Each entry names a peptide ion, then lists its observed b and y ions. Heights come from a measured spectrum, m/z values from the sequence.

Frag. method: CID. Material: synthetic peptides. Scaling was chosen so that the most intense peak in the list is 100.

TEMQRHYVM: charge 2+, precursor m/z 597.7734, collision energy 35
231.10	3	b2
249.13	3	y2
392.18	8	b6++
473.71	76	b7++
482.73	17	y7++
523.25	100	b8++
547.25	2	y8++
549.25	3	y4
646.30	4	b5
705.35	4	y5
783.36	18	b6
833.41	4	y6
946.42	8	b7
964.45	5	y7

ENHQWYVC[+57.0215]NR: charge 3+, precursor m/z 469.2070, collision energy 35
175.12	1	y1
225.10	6	y3++
274.63	19	y4++
289.16	7	y2
348.15	5	b5++
356.17	12	y5++
381.15	1	b3
429.68	21	b6++
449.19	100	y3
479.21	7	b7++
509.21	2	b4
548.26	75	y4
559.23	1	b8++
581.76	3	y8++
638.79	5	y9++
695.29	5	b5
711.32	12	y5
858.35	4	b6

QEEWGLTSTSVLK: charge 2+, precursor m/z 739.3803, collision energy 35
258.11	7	b2
260.20	7	y2
359.27	6	y3
387.15	13	b3
424.76	1	y8++
446.30	13	y4
453.27	2	y9++
546.31	18	y10++
547.34	16	y5
573.23	10	b4
610.83	3	y11++
630.25	6	b5
634.38	55	y6
675.35	7	y12++
735.42	6	y7
844.38	8	b7
848.51	19	y8
905.53	100	y9
931.42	3	b8
1032.46	3	b9
1091.61	37	y10
1119.50	1	b10
1218.56	2	b11
1220.65	22	y11
1331.65	6	b12
1349.69	2	y12

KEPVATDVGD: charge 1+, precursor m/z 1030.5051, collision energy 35
454.27	14	b4
506.21	3	y5
525.30	12	b5
577.25	7	y6
626.35	15	b6
676.31	2	y7
741.38	58	b7
773.37	94	y8
840.45	100	b8
897.47	24	b9
902.41	15	y9

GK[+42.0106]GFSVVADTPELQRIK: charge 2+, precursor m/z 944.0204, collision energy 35
285.16	3	b3
416.30	6	y3
432.22	4	b4
452.23	1	b9++
502.76	2	b10++
519.26	2	b5
544.36	6	y4
585.83	2	y10++
618.32	5	b6
635.36	2	y11++
657.44	16	y5
672.35	2	b13++
684.90	3	y12++
717.39	7	b7
728.41	7	y13++
786.48	4	y6
788.43	5	b8
801.95	5	y14++
814.43	4	b15++
830.46	31	y15++
870.97	7	b16++
883.54	36	y7
903.46	32	b9
915.51	4	y16++
984.58	100	y8
1004.50	4	b10
1099.61	26	y9
1101.56	3	b11
1170.65	47	y10
1230.60	3	b12
1269.72	34	y11
1343.68	2	b13
1368.78	7	y12
1455.82	7	y13
1471.74	2	b14
1627.84	2	b15
1659.91	3	y15
1740.93	2	b16

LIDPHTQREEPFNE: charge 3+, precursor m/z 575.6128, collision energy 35
227.18	12	b2
262.10	3	y2
342.20	18	b3
506.22	6	y4
545.79	2	b9++
610.31	7	b10++
635.27	4	y5
643.79	12	y10++
658.83	3	b11++
677.36	6	b6
692.32	95	y11++
732.37	39	b12++
749.83	100	y12++
789.39	68	b13++
806.37	12	y13++

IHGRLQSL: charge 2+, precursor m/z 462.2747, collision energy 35
219.13	3	y2
251.15	26	b2
353.21	9	b6++
396.73	17	b7++
405.73	100	y7++
577.36	1	b5
616.38	1	y5
673.40	55	y6
705.42	4	b6
810.46	2	y7

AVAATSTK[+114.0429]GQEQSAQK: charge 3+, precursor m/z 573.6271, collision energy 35
171.11	2	b2
242.15	2	b3
313.19	2	b4
414.23	1	b5
433.24	1	y4
438.21	2	y8++
559.28	2	y9++
561.30	4	y5
609.81	2	y10++
653.32	6	y11++
690.34	2	y6
703.85	17	y12++
739.37	15	y13++
774.88	100	y14++
786.88	1	b15++

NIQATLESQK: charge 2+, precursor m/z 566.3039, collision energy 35
228.13	25	b2
275.17	1	y2
353.19	3	y6++
356.19	22	b3
362.20	27	y3
388.71	2	y7++
427.23	17	b4
452.74	29	y8++
491.25	28	y4
509.28	27	y9++
528.28	18	b5
604.33	16	y5
641.36	11	b6
705.38	33	y6
770.40	12	b7
776.41	52	y7
857.44	2	b8
904.47	100	y8
985.49	5	b9

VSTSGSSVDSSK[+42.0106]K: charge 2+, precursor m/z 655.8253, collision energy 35
187.11	1	b2
317.22	4	y2
375.19	5	b4
396.71	1	y7++
404.25	8	y3
432.21	2	b5
468.74	3	y9++
491.28	22	y4
512.25	3	y10++
519.24	5	b6
562.78	100	y11++
606.31	73	y5
705.38	24	y6
792.41	34	y7
820.37	12	b9
879.44	26	y8
907.40	2	b10
936.46	66	y9
994.43	1	b11
1023.50	31	y10
1124.54	16	y11
1164.54	6	b12
1211.57	2	y12

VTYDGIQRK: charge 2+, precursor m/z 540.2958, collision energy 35
201.12	16	b2
301.19	22	y5++
303.21	9	y2
358.71	7	y6++
364.19	1	b3
431.27	31	y3
440.24	97	y7++
467.24	2	b8++
479.21	30	b4
490.76	62	y8++
544.36	3	y4
601.38	100	y5
649.32	1	b6
716.40	34	y6
879.47	42	y7
933.48	6	b8
980.52	5	y8

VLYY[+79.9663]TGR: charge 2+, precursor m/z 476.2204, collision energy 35
213.16	23	b2
333.19	3	y3
370.14	20	y5++
376.22	5	b3
426.69	9	y6++
576.22	11	y4
619.25	3	b4
739.28	100	y5
852.37	2	y6

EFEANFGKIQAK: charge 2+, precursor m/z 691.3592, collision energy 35
218.15	17	y2
277.12	11	b2
346.21	20	y3
396.24	3	y7++
406.16	14	b3
453.26	15	y8++
459.29	75	y4
462.22	4	b8++
477.20	2	b4
488.78	58	y9++
518.76	5	b9++
553.30	74	y10++
582.79	8	b10++
587.39	19	y5
591.24	53	b5
618.31	9	b11++
626.84	55	y11++
644.41	100	y6
738.31	13	b6
791.48	81	y7
795.33	7	b7
905.52	86	y8
923.43	11	b8
976.56	85	y9
1036.51	26	b9
1105.60	33	y10
1164.57	19	b10
1235.61	29	b11
1252.67	3	y11

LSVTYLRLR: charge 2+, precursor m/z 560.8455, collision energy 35
175.12	42	y1
201.12	27	b2
279.20	2	y4++
288.20	42	y2
300.19	3	b3
360.73	13	y5++
401.24	28	b4
411.25	33	y6++
444.30	22	y3
460.79	77	y7++
473.79	3	b8++
504.30	100	y8++
564.30	7	b5
677.39	2	b6
720.45	38	y5
821.50	52	y6
833.49	70	b7
920.57	12	y7
946.57	73	b8
1007.60	7	y8